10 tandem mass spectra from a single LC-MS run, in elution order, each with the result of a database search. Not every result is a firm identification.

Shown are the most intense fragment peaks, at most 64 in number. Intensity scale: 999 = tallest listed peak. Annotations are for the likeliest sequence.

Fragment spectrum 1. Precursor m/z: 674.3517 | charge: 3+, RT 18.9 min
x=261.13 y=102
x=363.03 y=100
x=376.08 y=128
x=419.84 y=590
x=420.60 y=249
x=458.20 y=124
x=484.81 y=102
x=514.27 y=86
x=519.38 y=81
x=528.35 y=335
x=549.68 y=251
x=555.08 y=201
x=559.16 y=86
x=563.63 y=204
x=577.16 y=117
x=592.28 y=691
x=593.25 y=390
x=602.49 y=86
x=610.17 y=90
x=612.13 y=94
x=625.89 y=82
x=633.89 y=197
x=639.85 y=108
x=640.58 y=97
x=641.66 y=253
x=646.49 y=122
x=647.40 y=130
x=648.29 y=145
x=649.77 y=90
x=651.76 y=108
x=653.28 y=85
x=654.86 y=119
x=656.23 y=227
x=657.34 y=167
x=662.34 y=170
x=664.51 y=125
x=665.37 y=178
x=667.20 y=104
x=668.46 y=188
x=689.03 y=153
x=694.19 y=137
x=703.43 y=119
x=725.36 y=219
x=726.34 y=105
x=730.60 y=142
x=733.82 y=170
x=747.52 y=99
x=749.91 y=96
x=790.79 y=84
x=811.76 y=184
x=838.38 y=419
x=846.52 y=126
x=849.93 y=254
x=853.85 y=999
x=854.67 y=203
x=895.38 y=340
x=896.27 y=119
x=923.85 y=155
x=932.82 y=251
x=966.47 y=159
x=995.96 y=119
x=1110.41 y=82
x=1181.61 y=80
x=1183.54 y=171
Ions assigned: 458.20 = y4, 725.36 = y7 +P[Oxidation]GP, 838.38 = y8 +P[Oxidation], 419.84 = y8++, 895.38 = y9 +G, 966.47 = y10 +A, 1110.41 = y12 +GS, 1181.61 = y13 +A, 656.23 = y14++ +E, 484.81 = b8++, 528.35 = b9++ +S, 1183.54 = b11 +AG, 592.28 = b11++, 733.82 = b14++ +P[Oxidation]P[Oxidation]G, 923.85 = b18++, 519.38 = b9-H2O++, 639.85 = b12-H2O++, 668.46 = parent-H2O+++, 726.34 = y7 iso1, 896.27 = y9 iso1
Peptide call: [TMT6plex]-RGPNGEAGSAGP[Oxidation]P[Oxidation]GPP[Oxidation]GLR (0.75)

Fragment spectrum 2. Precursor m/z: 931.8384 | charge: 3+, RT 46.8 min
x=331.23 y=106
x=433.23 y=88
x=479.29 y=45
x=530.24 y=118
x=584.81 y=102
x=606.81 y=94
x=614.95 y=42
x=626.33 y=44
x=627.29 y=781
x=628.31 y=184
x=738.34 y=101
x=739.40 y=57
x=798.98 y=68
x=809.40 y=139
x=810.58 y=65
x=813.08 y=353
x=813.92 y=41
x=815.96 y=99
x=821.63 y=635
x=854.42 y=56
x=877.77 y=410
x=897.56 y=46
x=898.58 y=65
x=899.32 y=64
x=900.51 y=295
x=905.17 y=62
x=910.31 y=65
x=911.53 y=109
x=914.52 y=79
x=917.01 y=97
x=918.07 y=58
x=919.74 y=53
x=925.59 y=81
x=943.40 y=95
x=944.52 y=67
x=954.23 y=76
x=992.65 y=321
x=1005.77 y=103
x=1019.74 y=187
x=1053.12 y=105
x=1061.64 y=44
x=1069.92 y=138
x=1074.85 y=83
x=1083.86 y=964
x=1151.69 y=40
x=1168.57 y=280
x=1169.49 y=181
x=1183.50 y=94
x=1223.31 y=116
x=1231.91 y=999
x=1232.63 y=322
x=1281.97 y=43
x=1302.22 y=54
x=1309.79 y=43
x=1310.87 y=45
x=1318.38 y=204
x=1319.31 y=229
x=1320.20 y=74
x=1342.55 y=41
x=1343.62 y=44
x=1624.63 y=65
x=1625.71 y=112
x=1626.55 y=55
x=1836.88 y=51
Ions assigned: 433.23 = y2 +GK[TMT6plex], 530.24 = y3 +P, 627.29 = y4 +P, 943.40 = y7 +GMQ, 1168.57 = y9 +PQ, 584.81 = y9++, 992.65 = y18++, 1183.50 = y21++ +PQR, 1231.91 = y22++ +P, 821.63 = y22+++, 331.23 = b1 +[TMT6plex]-T, 809.40 = b5, 614.95 = b9++, 1342.55 = b11 +GG, 813.08 = b14++ +PGQ, 954.23 = b17++ +PQG, 1019.74 = b18++ +M, 1083.86 = b19++ +Q, 738.34 = y5-NH3, 1061.64 = y19-H2O++, 1223.31 = y22-NH3++, 628.31 = y4 iso1, 739.40 = y5-NH3 iso1, 810.58 = b5 iso1, 944.52 = y7 iso1, 1169.49 = y9 iso1
Peptide call: [TMT6plex]-TPPQRPPPQGGPGQPQGMQPPGK[TMT6plex] as its M+1 isotope (0.95)
Molecular formula: C117[13C]8H200N34[15N]2O34S; Bonds covered: 12 of 22; Protein match: Synapsin-2 (SYN2, Q92777); Taxon: Homo sapiens; Residues whose order the peaks leave open: P3-R5, P6-Q9, P12-Q14, P15-Q16, G22-K23

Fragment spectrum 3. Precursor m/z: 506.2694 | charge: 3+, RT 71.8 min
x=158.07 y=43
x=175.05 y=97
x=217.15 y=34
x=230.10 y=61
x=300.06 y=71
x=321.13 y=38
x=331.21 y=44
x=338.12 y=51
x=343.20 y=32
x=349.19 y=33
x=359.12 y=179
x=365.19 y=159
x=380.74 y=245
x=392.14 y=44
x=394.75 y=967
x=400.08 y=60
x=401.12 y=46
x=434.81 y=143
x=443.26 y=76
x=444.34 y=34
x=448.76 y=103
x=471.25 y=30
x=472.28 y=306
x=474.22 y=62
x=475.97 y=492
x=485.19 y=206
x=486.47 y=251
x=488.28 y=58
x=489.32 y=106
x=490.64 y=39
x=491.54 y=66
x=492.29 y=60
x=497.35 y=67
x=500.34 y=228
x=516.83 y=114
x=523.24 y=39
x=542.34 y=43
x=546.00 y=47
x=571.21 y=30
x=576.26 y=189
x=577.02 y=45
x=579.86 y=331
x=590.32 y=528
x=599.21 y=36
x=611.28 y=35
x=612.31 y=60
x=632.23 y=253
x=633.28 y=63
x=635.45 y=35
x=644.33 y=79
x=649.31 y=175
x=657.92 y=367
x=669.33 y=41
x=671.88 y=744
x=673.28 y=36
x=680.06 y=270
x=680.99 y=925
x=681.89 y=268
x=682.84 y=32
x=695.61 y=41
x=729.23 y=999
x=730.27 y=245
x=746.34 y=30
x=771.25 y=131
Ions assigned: 175.05 = y1 +R, 338.12 = y2 +Y, 485.19 = y3 +F, 729.23 = y5 +PF, 365.19 = y5++, 523.24 = y7++ +C[Carbamidomethyl]R, 579.86 = y8++ +L, 359.12 = b1 +[TMT6plex]-E, 472.28 = b2 +L, 394.75 = b4++ +C[Carbamidomethyl]R, 516.83 = b6++ +PF, 590.32 = b7++ +F, 671.88 = b8++ +Y, 331.21 = a1, 632.23 = y4 or b3, 500.34 = parent-H2O+++, 730.27 = y5 iso1
Peptide call: [TMT6plex]-ELC[Carbamidomethyl]RPFFYR (0.99)
Molecular formula: C68[13C]4H106N17[15N]O16S; Bonds covered: 6 of 8; Protein match: Laminin subunit beta-2 (LAMB2, P55268); Taxon: Homo sapiens; Residues whose order the peaks leave open: C3-R4, P5-F6

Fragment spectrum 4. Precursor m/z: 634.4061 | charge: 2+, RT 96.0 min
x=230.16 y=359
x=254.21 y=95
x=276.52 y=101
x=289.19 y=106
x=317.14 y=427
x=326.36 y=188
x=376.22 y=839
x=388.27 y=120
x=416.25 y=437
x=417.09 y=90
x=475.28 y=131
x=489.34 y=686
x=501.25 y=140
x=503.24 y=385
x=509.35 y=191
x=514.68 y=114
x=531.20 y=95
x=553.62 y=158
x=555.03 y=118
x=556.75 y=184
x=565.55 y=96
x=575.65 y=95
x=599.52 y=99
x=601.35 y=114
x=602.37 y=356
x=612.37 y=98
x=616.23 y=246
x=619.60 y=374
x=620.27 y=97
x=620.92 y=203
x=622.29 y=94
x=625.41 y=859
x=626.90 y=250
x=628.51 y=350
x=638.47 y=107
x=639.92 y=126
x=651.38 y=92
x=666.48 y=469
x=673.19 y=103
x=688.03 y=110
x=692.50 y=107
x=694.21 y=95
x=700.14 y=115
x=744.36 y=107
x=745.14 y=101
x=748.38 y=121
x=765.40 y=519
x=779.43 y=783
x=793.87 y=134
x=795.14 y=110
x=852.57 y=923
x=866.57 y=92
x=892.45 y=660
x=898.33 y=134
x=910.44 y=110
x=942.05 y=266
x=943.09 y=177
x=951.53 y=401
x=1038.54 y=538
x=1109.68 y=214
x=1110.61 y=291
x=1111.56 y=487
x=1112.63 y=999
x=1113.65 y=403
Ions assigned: 376.22 = y1 +K[TMT6plex], 489.34 = y2 +L, 602.37 = y3 +L, 765.40 = y4 +Y, 852.57 = y5 +S, 951.53 = y6 +V, 317.14 = b1 +[TMT6plex]-S, 416.25 = b2 +V, 503.24 = b3 +S, 779.43 = b5 +YL, 892.45 = b6 +L, 748.38 = y4-NH3, 289.19 = a1, 388.27 = a2, 475.28 = a3, 625.41 = parent-H2O++, 417.09 = b2 iso1
Peptide call: [TMT6plex]-SVSYLLK[TMT6plex] (0.99)
Molecular formula: C54[13C]8H104N10[15N]2O15; Bonds covered: 6 of 6; Protein match: Filamin-A (FLNA, P21333); Taxon: Homo sapiens; Residues whose order the peaks leave open: none

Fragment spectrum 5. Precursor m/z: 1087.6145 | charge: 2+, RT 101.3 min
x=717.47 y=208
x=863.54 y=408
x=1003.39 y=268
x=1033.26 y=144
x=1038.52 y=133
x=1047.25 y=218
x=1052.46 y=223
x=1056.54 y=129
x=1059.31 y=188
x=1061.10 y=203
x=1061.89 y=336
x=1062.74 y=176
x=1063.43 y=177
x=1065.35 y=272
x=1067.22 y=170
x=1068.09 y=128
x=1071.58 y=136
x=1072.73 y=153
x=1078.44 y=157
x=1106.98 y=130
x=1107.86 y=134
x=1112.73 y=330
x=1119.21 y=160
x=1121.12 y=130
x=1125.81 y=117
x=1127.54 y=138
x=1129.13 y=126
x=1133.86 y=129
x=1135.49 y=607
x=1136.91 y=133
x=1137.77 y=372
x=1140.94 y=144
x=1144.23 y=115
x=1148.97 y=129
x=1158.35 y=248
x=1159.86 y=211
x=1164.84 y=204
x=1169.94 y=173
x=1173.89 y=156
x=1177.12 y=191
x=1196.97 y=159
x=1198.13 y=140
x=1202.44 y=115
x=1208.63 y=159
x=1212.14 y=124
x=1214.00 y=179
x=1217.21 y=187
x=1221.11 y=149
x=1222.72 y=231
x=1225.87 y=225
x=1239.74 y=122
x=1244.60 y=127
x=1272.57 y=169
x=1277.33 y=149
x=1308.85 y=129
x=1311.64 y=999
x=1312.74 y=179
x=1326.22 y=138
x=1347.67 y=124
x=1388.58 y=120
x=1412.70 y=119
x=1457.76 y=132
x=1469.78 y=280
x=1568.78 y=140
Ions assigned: 717.47 = y4, 1311.64 = y10, 1412.70 = y11 +T, 1469.78 = y12 +G, 1568.78 = y13 +V, 863.54 = b8, 1457.76 = b14, 1312.74 = y10 iso1
Peptide call: LHIIEVGTPPTGNQPFPK[TMT6plex] (0.70)

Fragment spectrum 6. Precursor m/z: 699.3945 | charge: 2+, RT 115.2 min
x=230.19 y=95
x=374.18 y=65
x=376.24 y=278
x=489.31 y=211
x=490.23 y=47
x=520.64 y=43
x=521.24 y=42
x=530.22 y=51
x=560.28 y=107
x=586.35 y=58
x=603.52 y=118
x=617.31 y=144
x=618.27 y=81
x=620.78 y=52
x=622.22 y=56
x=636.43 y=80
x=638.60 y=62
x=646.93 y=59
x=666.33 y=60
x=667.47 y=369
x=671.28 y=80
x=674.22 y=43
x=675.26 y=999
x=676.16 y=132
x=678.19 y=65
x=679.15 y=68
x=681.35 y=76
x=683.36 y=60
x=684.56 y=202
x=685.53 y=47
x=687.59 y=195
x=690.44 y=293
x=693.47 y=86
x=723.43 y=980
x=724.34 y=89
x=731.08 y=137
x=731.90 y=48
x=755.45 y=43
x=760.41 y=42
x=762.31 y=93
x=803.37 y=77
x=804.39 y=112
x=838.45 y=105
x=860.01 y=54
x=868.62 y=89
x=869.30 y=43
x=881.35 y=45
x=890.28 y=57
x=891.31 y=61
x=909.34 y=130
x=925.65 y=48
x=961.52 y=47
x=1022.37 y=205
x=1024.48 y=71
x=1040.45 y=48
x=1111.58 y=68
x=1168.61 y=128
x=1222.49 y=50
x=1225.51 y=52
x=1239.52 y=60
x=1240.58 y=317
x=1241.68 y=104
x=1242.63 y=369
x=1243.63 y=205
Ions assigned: 376.24 = y1 +K[TMT6plex], 489.31 = y2 +L, 636.43 = y3 +F, 723.43 = y4 +S, 838.45 = y5 +D, 1024.48 = y6 +W, 1111.58 = y7 +S, 374.18 = b2 +[TMT6plex]-GS, 560.28 = b3 +W, 675.26 = b4 +D, 762.31 = b5 +S, 909.34 = b6 +F, 1022.37 = b7 +L, 891.31 = b6-H2O, 881.35 = a6, 690.44 = parent-H2O++, 490.23 = y2 iso1, 676.16 = b4 iso1, 724.34 = y4 iso1
Peptide call: [TMT6plex]-GSWDSFLK[TMT6plex] (0.99)
Molecular formula: C60[13C]8H102N12[15N]2O17; Bonds covered: 7 of 7; Residues whose order the peaks leave open: none

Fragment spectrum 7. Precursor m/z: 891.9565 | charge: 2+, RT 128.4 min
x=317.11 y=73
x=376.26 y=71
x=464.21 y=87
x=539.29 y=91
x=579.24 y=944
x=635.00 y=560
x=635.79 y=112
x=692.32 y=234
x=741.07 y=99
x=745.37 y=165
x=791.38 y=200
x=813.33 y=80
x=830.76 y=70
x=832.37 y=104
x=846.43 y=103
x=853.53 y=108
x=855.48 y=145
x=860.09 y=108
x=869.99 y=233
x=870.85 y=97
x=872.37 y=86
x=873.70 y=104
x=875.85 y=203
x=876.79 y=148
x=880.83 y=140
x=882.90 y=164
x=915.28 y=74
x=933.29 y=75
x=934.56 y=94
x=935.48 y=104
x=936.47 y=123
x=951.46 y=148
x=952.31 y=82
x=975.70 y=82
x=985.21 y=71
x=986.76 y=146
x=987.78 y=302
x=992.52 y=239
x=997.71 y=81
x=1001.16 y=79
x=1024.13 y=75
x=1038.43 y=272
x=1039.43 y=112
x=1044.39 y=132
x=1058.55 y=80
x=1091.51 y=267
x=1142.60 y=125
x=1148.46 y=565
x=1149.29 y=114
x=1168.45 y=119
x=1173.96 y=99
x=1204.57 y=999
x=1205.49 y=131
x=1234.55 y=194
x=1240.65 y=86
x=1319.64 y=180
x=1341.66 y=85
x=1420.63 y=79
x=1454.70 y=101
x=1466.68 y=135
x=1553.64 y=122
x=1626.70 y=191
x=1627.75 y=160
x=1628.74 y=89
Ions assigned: 745.37 = y6, 832.37 = y7 +S, 992.52 = y8 +C[Carbamidomethyl], 1091.51 = y9 +V, 1204.57 = y10 +I, 1319.64 = y11 +D, 1466.68 = y12 +F, 317.11 = b1 +[TMT6plex]-S, 464.21 = b2 +F, 579.24 = b3 +D, 692.32 = b4 +I, 791.38 = b5 +V, 951.46 = b6 +C[Carbamidomethyl], 1038.43 = b7 +S, 1234.55 = b9 +PV, 1420.63 = b10 +W, 933.29 = b6-H2O, 882.90 = parent-H2O++, 952.31 = b6 iso1, 1039.43 = b7 iso1, 1205.49 = y10 iso1
Peptide call: [TMT6plex]-SFDIVC[Carbamidomethyl]SPVWTSR (0.99)
Molecular formula: C77[13C]4H124N19[15N]O23S; Bonds covered: 9 of 12; Protein match: Collagen alpha-1(XII) chain (COL12A1, Q99715); Taxon: Homo sapiens; Residues whose order the peaks leave open: P8-V9, T11-R13

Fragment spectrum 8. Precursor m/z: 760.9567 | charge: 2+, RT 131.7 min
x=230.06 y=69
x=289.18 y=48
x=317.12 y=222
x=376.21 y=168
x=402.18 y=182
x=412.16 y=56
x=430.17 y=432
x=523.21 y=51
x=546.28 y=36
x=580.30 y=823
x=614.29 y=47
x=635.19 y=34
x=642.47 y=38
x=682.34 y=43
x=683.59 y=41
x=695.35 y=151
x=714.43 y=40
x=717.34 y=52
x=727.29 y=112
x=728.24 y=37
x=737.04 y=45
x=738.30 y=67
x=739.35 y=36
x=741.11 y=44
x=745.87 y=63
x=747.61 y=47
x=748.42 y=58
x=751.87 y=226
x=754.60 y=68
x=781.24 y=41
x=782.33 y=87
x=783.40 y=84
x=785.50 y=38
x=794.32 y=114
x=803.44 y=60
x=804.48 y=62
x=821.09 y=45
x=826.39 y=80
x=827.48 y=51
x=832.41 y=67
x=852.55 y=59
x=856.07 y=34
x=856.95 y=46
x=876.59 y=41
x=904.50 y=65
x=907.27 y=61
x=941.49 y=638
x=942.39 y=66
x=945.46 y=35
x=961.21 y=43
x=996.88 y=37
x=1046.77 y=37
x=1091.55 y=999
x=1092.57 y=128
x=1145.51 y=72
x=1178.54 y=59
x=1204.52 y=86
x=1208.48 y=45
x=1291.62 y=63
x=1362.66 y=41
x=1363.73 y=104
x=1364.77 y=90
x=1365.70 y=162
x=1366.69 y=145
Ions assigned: 376.21 = y1 +K[TMT6plex], 523.21 = y2 +F, 580.30 = y3 +G, 695.35 = y4 +D, 794.32 = y5 +V, 1091.55 = y8 +PSL, 546.28 = y8++, 1204.52 = y9 +I, 317.12 = b1 +[TMT6plex]-S, 430.17 = b2 +I, 614.29 = b4 +PS, 727.29 = b5 +L, 826.39 = b6 +V, 941.49 = b7 +D, 1145.51 = b9 +GF, 412.16 = b2-H2O, 289.18 = a1, 402.18 = a2, 751.87 = parent-H2O++, 728.24 = b5 iso1, 827.48 = b6 iso1, 942.39 = b7 iso1, 1092.57 = y8 iso1
Peptide call: [TMT6plex]-SIPSLVDGFK[TMT6plex] (0.99)
Molecular formula: C65[13C]8H119N13[15N]2O19; Bonds covered: 8 of 9; Protein match: DNA topoisomerase 2-beta (TOP2B, Q02880); Taxon: Homo sapiens; Residues whose order the peaks leave open: P3-S4

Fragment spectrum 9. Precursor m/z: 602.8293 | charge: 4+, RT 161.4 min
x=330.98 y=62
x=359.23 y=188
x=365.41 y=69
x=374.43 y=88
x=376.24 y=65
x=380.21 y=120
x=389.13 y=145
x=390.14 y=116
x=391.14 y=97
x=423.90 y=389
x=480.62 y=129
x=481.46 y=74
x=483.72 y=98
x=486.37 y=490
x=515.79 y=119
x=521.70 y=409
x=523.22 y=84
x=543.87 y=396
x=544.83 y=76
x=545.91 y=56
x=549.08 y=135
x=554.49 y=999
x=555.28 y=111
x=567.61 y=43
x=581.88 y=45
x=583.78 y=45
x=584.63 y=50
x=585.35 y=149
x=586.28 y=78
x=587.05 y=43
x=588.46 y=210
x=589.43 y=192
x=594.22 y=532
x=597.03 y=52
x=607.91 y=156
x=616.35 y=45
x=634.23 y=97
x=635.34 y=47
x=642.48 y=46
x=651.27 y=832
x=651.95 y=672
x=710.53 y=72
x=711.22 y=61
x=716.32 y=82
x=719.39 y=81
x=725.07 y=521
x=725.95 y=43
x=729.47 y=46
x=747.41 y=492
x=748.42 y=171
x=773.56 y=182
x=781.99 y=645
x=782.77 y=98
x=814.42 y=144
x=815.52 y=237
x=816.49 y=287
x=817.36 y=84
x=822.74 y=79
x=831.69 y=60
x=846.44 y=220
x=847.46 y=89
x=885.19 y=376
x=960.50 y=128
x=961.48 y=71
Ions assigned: 376.24 = y1 +K[TMT6plex], 523.22 = y2 +F, 380.21 = y4++ +VH, 486.37 = y6++ +PD, 543.87 = y7++ +D, 607.91 = y8++ +Q, 651.27 = y9++ +S, 725.07 = y10++ +F, 483.72 = y10+++, 781.99 = y11++ +N, 521.70 = y11+++, 831.69 = y12++ +V, 634.23 = b4, 747.41 = b5 +I, 846.44 = b6 +V, 960.50 = b7 +N, 554.49 = b8++ +F, 359.23 = y1-NH3, 616.35 = b4-H2O, 729.47 = b5-H2O, 710.53 = b11-H2O++, 816.49 = b13-H2O++, 719.39 = b11++ or a5, 635.34 = b4 iso1, 748.42 = b5 iso1, 847.46 = b6 iso1, 961.48 = b7 iso1
Peptide call: [TMT6plex]-FLGSIVNFSQDPDVHFK[TMT6plex] (0.99)
Molecular formula: C107[13C]8H172N24[15N]2O30; Bonds covered: 11 of 16; Protein match: Clathrin heavy chain 1 (CLTC, Q00610); Taxon: Homo sapiens; Residues whose order the peaks leave open: F1-S4, P12-D13, V14-H15

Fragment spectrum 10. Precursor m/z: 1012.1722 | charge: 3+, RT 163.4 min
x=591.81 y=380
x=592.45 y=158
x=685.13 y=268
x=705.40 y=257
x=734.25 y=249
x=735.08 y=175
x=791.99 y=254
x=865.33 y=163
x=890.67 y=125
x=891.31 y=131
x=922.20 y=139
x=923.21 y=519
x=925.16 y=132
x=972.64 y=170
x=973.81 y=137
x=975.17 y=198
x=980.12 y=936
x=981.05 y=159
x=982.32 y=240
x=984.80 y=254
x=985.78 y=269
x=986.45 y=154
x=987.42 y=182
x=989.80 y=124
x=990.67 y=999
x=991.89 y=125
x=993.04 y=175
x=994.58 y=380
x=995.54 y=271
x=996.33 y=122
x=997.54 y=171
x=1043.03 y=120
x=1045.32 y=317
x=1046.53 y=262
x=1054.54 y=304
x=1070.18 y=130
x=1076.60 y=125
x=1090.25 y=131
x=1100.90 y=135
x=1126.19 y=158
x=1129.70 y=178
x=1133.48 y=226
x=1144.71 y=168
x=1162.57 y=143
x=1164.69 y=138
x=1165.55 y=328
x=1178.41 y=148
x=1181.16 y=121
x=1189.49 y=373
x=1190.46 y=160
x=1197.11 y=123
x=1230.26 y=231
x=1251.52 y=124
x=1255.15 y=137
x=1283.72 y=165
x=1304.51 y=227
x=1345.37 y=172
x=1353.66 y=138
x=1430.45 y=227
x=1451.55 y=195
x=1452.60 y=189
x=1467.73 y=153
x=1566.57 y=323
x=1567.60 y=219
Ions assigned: none
Peptide call: none found

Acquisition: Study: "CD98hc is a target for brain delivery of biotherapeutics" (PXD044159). The sample is from Homo sapiens. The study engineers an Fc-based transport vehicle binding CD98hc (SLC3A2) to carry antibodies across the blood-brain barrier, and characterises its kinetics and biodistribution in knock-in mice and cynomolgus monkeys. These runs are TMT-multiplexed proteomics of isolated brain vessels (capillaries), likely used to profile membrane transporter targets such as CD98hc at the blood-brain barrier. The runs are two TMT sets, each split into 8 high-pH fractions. Peptides were produced with trypsin as the protease. Instrument used: Orbitrap Fusion. Fragmentation used: CID. The fragment scans are low resolution (about ±0.5 m/z).